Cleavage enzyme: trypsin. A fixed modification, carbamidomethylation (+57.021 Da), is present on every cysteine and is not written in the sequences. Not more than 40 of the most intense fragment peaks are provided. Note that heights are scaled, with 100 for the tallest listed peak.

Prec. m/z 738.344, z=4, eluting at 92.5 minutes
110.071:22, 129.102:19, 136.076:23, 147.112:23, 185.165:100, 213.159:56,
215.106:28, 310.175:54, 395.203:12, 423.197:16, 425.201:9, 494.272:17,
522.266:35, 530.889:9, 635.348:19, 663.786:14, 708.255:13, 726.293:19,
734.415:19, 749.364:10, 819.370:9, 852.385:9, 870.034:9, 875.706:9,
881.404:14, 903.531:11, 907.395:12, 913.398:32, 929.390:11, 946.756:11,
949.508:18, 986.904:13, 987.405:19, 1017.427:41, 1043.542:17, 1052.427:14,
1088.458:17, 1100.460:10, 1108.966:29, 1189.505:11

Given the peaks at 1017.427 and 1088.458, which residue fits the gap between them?
Gap of 71.031 observed, consistent with residue mass 71.037 for alanine (A).

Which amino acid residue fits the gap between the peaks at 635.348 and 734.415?
The spacing of 99.067 matches valine (V), whose residue mass is 99.068.

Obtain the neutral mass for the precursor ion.
The value is 2949.347 Da, the product of (m/z − 1.00728) and 4.

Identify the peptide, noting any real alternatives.
IVLGDHVLMDGGTGCVHTAPGHGEDDYK
Estimated confidence: very strong

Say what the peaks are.
110.07: imm H, 129.10: y1-H2O, 136.08: imm Y, 147.11: y1, 185.17: a2, 213.16: b2, 310.18: y2, 423.20: internal LGDH, 425.20: y3, 635.35: b6, 663.79: y12++, 726.29: y6, 734.42: b7, 875.71: y25+++, 913.40: y26+++, 929.39: y18++, 986.90: y19++, 987.41: y19++ 13C, 1017.43: y9, 1052.43: y20++, 1088.46: y10, 1100.46: y21-NH3++, 1108.97: y21++, 1189.51: y11

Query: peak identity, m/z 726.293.
m/z 726.293 is assigned as y6, that is, the last 6 residues (GEDDYK), charge 1+.